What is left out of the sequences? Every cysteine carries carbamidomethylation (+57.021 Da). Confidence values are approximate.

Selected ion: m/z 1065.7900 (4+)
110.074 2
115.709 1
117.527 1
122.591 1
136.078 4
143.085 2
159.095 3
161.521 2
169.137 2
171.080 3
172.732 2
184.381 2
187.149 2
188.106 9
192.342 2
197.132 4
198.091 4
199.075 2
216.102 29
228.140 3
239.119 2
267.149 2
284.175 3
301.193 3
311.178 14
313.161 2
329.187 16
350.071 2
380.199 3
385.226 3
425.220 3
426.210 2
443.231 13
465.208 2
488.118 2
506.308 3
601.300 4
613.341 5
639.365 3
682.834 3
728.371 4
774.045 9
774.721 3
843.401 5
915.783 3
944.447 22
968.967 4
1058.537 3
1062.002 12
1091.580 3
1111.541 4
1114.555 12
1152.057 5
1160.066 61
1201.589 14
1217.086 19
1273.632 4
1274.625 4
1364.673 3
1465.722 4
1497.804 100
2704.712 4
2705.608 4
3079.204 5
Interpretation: [+42.0106]-CKANKLKTKTQRNTLNPVWNEDLTYSGITDDDITHK (0.90)
Modifications: acetylation on the N-terminus
Chemical formula: C183H295N53O62S
Calculated mass: 4259.1281 Da
Intensity explained: 48%
Protein match: Double C2-like domain-containing protein alpha (DOC2A, Q14183)
Residues: 138-173
Species: Homo sapiens
Observed mass: 4259.131 Da
Marked peaks:
284.175,y2
385.226,y3
613.341,y5
728.371,y6
843.401,y7
944.447,y8
1114.555,y10
1201.589,y11
601.300,y11++
682.834,y12++
968.967,y17++
1062.002,y18++
1111.541,y19++
1160.066,y20++
1217.086,y21++
1273.632,y22++
267.149,y2-NH3
311.178,internal-NPV
329.187,internal-NTL
443.231,internal-NTLN
110.074,H immonium
136.078,Y immonium
159.095,W immonium

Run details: The biological source of the sample is Homo sapiens. The fragmentation method was HCD.